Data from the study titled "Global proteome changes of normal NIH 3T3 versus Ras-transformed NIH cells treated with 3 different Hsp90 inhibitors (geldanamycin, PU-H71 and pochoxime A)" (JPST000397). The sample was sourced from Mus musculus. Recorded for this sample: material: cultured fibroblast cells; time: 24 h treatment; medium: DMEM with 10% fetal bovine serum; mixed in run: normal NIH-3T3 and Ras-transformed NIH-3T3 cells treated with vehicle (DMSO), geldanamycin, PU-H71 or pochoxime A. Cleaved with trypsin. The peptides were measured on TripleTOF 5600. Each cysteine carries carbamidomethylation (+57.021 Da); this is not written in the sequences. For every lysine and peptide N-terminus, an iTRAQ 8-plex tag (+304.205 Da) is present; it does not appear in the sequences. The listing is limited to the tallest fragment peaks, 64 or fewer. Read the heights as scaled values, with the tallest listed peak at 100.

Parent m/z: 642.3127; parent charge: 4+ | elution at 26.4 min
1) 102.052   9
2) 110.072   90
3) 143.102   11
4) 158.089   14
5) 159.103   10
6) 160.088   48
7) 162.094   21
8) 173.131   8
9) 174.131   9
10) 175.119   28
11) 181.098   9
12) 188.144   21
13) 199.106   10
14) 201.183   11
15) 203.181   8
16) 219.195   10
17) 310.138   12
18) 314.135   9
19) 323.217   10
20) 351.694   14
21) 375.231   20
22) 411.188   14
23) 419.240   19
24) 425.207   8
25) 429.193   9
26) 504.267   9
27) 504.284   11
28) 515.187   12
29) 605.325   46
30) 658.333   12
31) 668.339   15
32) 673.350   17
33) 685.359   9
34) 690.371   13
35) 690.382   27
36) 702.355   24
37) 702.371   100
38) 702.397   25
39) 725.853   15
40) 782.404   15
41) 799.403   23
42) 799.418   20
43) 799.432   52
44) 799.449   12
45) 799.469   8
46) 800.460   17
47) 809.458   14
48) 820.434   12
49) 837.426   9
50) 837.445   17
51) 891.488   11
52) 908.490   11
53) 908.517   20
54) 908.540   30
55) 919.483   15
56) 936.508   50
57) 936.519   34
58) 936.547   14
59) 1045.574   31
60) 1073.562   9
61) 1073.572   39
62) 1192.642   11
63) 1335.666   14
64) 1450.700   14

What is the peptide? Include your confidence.
NRDFVHFDDTSEPPTETVR
Probability: 99%

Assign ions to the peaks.
- y6, 702.371
- immonium H, 110.072
- y7, 799.432
- y5, 605.325
- b6, 1073.572
- b5, 936.519
- y1, 175.119
- b3, 690.382
- y3, 375.231
- b3-NH3, 673.350
- b4, 837.445
- b8²⁺, 668.339
- b5-NH3, 919.483
- y7-NH3, 782.404
- b9²⁺, 725.853
- y6²⁺, 351.694
- a4, 809.458
- b8, 1335.666
- int(SEPP), 411.188
- b9, 1450.700
- int(HFDD), 515.187
- b4-NH3, 820.434
- y4, 504.284
- int(PT), 199.106
- int(SEP), 314.135
- int(PT-H2O), 181.098
- y6-NH3, 685.359

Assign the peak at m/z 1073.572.
m/z 1073.572 is b6: the first 6 residues (NRDFVH), charge 1+.

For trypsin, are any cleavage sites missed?
1, on the C-terminal side of R2.

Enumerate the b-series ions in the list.
b3, b4, b5, b6, b8 and b9.